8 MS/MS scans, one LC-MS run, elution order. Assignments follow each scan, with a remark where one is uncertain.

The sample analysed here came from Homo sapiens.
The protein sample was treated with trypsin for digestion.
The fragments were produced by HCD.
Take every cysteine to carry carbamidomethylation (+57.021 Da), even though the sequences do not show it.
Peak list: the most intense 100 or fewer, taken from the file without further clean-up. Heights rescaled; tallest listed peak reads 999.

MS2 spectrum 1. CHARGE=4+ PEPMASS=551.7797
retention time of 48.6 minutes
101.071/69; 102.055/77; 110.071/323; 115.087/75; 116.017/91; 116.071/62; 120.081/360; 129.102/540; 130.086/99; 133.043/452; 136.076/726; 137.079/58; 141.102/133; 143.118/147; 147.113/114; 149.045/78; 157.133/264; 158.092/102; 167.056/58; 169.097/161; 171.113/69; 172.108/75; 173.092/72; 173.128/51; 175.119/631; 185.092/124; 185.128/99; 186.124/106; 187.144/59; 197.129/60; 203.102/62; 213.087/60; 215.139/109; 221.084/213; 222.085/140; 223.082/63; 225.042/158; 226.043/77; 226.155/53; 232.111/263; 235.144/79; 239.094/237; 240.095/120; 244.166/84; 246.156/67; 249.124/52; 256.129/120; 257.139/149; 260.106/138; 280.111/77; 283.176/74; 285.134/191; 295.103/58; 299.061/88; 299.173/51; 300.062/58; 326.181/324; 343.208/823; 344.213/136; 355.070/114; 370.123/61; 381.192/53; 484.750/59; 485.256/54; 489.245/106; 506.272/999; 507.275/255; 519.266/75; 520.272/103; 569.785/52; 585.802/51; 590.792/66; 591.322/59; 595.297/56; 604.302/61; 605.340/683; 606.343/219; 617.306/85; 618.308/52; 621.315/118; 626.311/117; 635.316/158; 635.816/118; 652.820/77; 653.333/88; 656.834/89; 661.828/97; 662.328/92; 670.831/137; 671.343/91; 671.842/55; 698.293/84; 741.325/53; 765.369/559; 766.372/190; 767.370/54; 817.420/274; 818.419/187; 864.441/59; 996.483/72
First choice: ALNM(ox)HDKGITTAAVCVYPAR
Confidence: 0.99
Mods: oxidation on M4; Calculated mass: 2203.0878 Da; Order taken from the database: A1-L2, M4-D6, K7-I9, T10-A12
Marked peaks:
ion	m/z
y4	506.272
y3	343.208
immonium Y	136.076
y5	605.340
y1	175.119
y6	765.369
immonium C(cam)	133.043
y3-17	326.181
immonium H	110.071
a2	157.133
internal-VC-28	232.111
y4+i	507.275
y5+i	606.343
y6+i	766.372
internal-PA	169.097
b12^2	635.316
internal-GI-28	143.118
internal-VC	260.106
b13^2	670.831
y3+i	344.213
internal-PA-28	141.102
internal-TT-18	185.092
b12^2+i	635.816
b12-18^2	626.311
internal-IT	215.139
internal-KG	186.124
y4-17	489.245
y1-17	158.092
b2	185.128
b13-18^2	661.828
b13-18^2+i	662.328
b6	698.293
y3^2	172.108
b5-64	519.266
internal-TA	173.092
b9	996.483
internal-GI	171.113
y2	246.156
b11-18^2	590.792
internal-TT	203.102
internal-IT-18	197.129
y7	864.441
internal-IT-28	187.144
immonium Y+i	137.079
y6+2i	767.370
b3	299.173

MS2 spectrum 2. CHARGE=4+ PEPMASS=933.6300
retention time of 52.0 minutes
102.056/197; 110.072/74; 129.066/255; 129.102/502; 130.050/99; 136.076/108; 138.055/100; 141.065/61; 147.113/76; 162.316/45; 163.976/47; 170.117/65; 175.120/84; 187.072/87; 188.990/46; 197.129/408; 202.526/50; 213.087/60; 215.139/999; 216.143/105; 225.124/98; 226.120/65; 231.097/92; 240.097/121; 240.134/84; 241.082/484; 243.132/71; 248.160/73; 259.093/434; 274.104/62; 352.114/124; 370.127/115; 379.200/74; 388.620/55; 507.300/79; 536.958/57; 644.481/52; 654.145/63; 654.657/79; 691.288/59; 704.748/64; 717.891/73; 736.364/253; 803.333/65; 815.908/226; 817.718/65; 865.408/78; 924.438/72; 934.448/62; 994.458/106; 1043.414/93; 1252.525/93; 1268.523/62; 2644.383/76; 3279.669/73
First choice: EITDGEEKTEGEEEQEEEEEEEEEEGGDKMTK as its M+1 isotope
Confidence: 0.90
Mods: none; Calculated mass: 3729.4854 Da; Order taken from the database: E1-I2, T3-E20, G26-D28
Marked peaks:
ion	m/z
a2	215.139
y1-18	129.102
y7	736.364
a1	102.056
y9	994.458
a2+i	216.143
b2-18	225.124
y11	1252.525
y4	507.300
y8	865.408
y1	147.113
y3	379.200
y2	248.160
b2	243.132
internal-TDG	274.104
y12^2	691.288

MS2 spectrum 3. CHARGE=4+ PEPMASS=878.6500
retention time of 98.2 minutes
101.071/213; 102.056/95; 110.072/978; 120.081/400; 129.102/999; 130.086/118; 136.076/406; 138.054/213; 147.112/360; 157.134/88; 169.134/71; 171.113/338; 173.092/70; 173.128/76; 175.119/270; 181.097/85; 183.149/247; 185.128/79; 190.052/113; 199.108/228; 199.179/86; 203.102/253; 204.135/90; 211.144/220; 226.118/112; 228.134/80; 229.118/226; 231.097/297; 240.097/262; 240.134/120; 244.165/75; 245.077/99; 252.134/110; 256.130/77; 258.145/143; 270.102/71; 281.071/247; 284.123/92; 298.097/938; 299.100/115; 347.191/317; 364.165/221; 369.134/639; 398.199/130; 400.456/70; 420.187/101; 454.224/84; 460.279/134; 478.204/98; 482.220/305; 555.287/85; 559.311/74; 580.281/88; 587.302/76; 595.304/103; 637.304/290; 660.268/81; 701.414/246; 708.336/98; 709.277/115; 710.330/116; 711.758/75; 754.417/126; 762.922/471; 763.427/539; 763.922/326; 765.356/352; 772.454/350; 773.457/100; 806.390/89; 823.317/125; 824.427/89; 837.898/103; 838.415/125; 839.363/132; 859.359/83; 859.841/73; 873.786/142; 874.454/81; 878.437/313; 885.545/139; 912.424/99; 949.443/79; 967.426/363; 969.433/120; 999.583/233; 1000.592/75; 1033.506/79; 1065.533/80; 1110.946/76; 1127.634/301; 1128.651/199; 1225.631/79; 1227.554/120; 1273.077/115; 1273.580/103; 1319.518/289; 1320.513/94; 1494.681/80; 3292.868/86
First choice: CHAIIDEQPLIFKN(deam)DPYHPDHFNCANCGK
Confidence: 0.50
Alternatives: CHAIIDEQPLIFKNDPYHPDHFNCANCGK as its M+1 isotope, probability 0.50
Marked peaks for the first candidate:
ion	m/z
y1-18	129.102
immonium H	110.072
b2	298.097
b3	369.134
immonium Y	136.076
immonium F	120.081
b8	967.426
y1	147.112
b4	482.220
y4-17^2	231.097
b11-17^2	637.304
y11	1319.518
y3	364.165
immonium Q	101.071
b7	839.363
y7	823.317
y1-17	130.086
b6	710.330
b2+i	299.100
y6	709.277
y21^2	1273.077
y21^2+i	1273.580
b5	595.304
b7^2	420.187
y4	478.204
immonium E	102.056
y11+i	1320.513
y2	204.135
b10-18^2	580.281
a4	454.224
y11^2	660.268
a2	270.102

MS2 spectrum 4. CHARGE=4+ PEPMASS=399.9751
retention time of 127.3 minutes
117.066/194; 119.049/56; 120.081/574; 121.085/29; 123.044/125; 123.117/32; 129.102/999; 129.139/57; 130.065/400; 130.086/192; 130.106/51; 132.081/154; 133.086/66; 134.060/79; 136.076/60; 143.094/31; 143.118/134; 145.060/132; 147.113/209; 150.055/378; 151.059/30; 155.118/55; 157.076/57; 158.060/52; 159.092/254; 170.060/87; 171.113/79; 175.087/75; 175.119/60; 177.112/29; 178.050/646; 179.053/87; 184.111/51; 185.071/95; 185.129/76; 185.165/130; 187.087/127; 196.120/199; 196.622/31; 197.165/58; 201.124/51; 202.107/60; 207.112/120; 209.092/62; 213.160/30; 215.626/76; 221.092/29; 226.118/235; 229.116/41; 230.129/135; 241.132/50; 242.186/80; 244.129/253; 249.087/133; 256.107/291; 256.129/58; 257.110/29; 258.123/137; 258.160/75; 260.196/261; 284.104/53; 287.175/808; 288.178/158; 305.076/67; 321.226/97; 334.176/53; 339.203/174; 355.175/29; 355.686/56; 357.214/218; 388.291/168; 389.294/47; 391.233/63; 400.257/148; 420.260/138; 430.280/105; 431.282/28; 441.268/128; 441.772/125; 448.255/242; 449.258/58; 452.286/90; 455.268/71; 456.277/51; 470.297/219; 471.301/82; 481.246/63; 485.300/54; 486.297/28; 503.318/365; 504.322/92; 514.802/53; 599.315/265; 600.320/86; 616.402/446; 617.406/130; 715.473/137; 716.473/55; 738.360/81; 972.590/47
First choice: (ac)-GSFKYAWVLDKLK
Confidence: 0.99
Mods: acetylation on the N-terminus; Calculated mass: 1595.8712 Da; Order taken from the database: G1-Y5, A6-W7
Marked peaks:
ion	m/z
y1-18	129.102
immonium F	120.081
y5	616.402
y4	503.318
y2	260.196
immonium W	159.092
internal-LDKL	470.297
internal-LDK	357.214
y1	147.113
y1-17	130.086
y3	388.291
y6	715.473
y5+i	617.406
y4+i	504.322
internal-LDKL+i	471.301
y2-18	242.186
immonium Y	136.076
y6+i	716.473
y8	972.590
y3+i	389.294
immonium F+i	121.085
y4-17	486.297

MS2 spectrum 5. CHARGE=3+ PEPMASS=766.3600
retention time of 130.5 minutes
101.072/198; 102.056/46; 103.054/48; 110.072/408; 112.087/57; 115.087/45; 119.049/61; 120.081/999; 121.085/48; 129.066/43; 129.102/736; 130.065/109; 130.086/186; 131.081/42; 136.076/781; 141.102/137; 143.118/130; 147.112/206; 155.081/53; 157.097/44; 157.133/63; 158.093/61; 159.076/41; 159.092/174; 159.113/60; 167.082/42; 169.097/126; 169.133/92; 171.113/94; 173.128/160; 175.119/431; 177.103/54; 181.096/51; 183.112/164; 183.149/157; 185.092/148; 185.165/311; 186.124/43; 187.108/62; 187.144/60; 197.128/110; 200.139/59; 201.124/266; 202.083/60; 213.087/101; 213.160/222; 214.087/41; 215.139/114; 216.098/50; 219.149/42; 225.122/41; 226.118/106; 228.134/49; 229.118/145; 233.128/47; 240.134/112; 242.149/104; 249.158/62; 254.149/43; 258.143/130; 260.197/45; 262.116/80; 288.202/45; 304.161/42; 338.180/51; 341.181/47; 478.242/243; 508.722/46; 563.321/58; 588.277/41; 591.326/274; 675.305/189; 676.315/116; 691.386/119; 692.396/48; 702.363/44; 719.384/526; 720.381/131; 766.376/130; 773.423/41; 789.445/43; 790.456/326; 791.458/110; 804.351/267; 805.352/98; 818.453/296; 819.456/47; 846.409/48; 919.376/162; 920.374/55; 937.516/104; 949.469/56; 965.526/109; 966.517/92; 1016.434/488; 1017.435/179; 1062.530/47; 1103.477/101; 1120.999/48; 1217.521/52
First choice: RSSFLQVFNNSPDESSYYR as its M+1 isotope
Confidence: 0.90
Mods: none; Calculated mass: 2295.0556 Da; Order taken from the database: R1-F4, S16-Y17
Marked peaks:
ion	m/z
immonium F	120.081
immonium Y	136.076
b6	719.384
y8	1016.434
y1	175.119
a7	790.456
b7	818.453
b5	591.326
y6	804.351
b4	478.242
immonium Q	101.072
y5	675.305
y8+i	1017.435
y7	919.376
b6+i	720.381
a6	691.386
a7+i	791.458
b8	965.526
y9	1103.477
y6+i	805.352
y1-17	158.093
immonium R-17	112.087
y7+i	920.374
y10	1217.521
y2	338.180
immonium F+i	121.085
a6+i	692.396
b7+i	819.456
b9-17	1062.530
immonium E	102.056
y8^2	508.722
b6-17	702.363
y4	588.277

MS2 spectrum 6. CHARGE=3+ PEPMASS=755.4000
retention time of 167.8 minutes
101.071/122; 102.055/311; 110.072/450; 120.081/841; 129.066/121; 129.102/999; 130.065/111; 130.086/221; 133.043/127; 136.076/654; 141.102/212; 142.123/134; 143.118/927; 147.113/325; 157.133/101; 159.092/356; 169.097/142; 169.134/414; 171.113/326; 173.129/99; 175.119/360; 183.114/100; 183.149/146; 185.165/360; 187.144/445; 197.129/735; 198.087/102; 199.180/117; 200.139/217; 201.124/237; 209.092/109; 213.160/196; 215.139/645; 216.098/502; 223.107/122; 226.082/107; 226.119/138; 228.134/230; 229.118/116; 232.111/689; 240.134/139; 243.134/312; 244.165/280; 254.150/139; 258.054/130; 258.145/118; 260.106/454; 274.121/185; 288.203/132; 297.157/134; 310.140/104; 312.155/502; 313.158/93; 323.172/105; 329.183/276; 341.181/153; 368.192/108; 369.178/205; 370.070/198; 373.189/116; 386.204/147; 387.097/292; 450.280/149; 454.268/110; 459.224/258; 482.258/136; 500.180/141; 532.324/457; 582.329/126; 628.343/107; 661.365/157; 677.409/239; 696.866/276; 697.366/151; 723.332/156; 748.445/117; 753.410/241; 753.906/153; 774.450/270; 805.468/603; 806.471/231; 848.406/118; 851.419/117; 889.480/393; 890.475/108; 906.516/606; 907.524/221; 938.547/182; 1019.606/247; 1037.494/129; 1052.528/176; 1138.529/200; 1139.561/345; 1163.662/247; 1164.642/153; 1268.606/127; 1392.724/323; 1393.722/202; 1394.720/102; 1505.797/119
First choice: GITNLCVIGGDGSLTGANLFRK as its M+1 isotope
Confidence: 0.90
Mods: only the fixed ones; Calculated mass: 2262.1791 Da; Order taken from the database: G1-I2, T3-N4, L5-V7, G9-D11, G12-S13, N18-L19, F20-R21
Marked peaks:
ion	m/z
y1-18	129.102
a2	143.118
immonium F	120.081
y8	906.516
y7	805.468
y8-17	889.480
b12-18	1139.561
b2	171.113
y1	147.113
y14	1392.724
a3	244.165
y14^2	696.866
internal-ITN	329.183
y11	1163.662
y9	1019.606
y15^2	753.410
y5	677.409
y7+i	806.471
internal-IGG	228.134
y1-17	130.086
y8+i	907.524
b4-17	369.178
y14+i	1393.722
y15^2+i	753.906
y14^2+i	697.366
y3	450.280
b4	386.204
internal-GSL-18	240.134
b3-18	254.150
b5-17	482.258
immonium C(cam)	133.043
y11^2	582.329
y15	1505.797
internal-GSL	258.145
y6	748.445
internal-LCV	373.189
b4-18	368.192
y14+2i	1394.720

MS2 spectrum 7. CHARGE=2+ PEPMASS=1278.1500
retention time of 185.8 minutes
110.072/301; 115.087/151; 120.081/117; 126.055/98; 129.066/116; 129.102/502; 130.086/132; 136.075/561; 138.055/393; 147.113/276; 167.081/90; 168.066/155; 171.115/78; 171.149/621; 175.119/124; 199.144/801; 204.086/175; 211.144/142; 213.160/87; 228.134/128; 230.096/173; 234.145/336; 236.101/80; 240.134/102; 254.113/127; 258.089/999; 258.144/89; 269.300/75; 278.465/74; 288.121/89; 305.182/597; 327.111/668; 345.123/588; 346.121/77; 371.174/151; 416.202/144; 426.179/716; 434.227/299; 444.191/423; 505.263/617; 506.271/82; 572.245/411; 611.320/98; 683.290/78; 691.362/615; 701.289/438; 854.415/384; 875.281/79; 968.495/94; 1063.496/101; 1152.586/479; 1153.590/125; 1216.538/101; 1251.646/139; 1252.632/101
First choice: VVLPCSVQEYQVGQLYSVAEASK as its M+1 isotope
Confidence: 0.90
Mods: only the fixed ones; Calculated mass: 2553.2785 Da; Order taken from the database: L3-Q11, G13-Y16, S17-V18
Marked peaks:
ion	m/z
internal-PC	258.089
b2	199.144
internal-PCS-18	327.111
a2	171.149
y5	505.263
y7	691.362
y3	305.182
internal-PCS	345.123
immonium Y	136.075
y1-18	129.102
y11	1152.586
internal-PCSVQE	701.289
internal-PCSV	444.191
y2	234.145
y4	434.227
y1	147.113
internal-PC-28	230.096
internal-LPC	371.174
internal-LP	211.144
y12	1251.646
y1-17	130.086
internal-VQ	228.134
y11+i	1153.590
internal-SVA-18	240.134
internal-SVA	258.144
internal-EAS	288.121
internal-VL	213.160
internal-VA	171.115

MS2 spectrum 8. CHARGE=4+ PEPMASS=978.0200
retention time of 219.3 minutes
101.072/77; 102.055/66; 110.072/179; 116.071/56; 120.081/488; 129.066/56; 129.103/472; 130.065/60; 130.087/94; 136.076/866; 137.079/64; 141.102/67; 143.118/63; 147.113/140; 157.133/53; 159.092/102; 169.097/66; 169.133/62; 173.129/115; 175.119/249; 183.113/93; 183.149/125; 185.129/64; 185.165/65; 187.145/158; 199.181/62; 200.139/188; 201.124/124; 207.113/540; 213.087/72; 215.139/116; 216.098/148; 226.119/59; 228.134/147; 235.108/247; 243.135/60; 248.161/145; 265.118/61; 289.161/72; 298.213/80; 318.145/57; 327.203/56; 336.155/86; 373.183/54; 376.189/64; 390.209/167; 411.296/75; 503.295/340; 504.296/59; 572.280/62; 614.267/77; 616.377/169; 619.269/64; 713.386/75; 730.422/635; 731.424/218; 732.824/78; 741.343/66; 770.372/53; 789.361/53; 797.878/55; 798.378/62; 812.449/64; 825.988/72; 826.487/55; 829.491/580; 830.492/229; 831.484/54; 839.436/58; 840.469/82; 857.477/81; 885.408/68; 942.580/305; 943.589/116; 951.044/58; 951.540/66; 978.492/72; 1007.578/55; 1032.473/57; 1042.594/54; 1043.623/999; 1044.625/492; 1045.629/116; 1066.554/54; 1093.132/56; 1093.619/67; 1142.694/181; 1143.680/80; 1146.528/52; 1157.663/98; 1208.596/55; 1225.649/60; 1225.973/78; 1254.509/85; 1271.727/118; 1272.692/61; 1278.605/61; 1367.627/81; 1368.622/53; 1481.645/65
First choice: AYTNFDAERDALNIETAIKTKGVDEVTIVNILTNR as its M+1 isotope
Confidence: 0.90
Mods: none; Calculated mass: 3907.0327 Da; Order taken from the database: A1-Y2, N4-L12, A17-D24
Marked peaks:
ion	m/z
y9	1043.623
immonium Y	136.076
y6	730.422
y7	829.491
a2	207.113
y9+i	1044.625
immonium F	120.081
y4	503.295
y8	942.580
y1	175.119
b2	235.108
y7+i	830.492
y6+i	731.424
internal-LN-28	200.139
y10	1142.694
y5	616.377
y3	390.209
internal-TI-28	187.145
internal-TN	216.098
internal-LN	228.134
internal-VT	201.124
y11	1271.727
y8+i	943.589
internal-TI	215.139
y9+2i	1045.629
internal-VT-28	173.129
y21^2	1157.663
internal-VT-18	183.113
b3	336.155
b12	1367.627
b13-17^2	732.824
y6-17	713.386
y2	289.161
immonium E	102.055
b13^2	741.343
b13	1481.645
immonium Y+i	137.079
b11-17^2	619.269
internal-AL	185.129
y7-17	812.449
b14^2+i	798.378
internal-YT	265.118
internal-IE	243.135
y4+i	504.296
b3-18	318.145
y20^2	1093.132
internal-IVN	327.203
b14^2	797.878
y3-17	373.183
y19^2	1042.594
internal-AL-28	157.133
b12+i	1368.622
b14-17^2	789.361